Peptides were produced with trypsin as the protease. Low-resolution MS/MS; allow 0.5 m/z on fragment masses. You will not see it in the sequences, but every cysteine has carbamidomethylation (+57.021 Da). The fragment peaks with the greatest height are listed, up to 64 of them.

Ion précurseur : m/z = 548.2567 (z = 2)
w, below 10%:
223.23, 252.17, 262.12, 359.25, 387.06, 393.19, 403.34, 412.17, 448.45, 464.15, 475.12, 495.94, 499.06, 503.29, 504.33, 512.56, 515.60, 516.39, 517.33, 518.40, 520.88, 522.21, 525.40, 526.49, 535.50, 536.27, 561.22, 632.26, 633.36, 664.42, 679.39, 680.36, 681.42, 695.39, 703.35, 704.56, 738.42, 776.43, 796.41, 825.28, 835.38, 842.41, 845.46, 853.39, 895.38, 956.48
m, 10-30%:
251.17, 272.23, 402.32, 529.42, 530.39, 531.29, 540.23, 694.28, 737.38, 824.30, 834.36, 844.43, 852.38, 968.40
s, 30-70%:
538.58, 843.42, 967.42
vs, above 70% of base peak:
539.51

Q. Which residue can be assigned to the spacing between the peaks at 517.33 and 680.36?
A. The spacing comes out at 163.03. That corresponds to tyrosine (Y), residue mass 163.06.

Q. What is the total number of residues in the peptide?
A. A total of 9 residues.

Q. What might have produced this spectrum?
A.
- KDDGYDNIR [0.99]

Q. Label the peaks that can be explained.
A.
- y3, 402.32
- y4, 517.33
- y5, 680.36
- y6, 737.38
- y7, 852.38
- y8, 967.42
- b3, 359.25
- b6, 694.28
- y7-H2O, 834.36
- b5-H2O, 561.22
- p-H2O++, 539.51
- p-NH3++, 540.23
- y3 M+1, 403.34
- y5 M+1, 681.42
- b6 M+1, 695.39
- y6 M+1, 738.42
- y7 M+1, 853.39
- y8 M+1, 968.40

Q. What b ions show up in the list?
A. b3 and b6.

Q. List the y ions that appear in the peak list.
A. y3, y4, y5, y6, y7 and y8.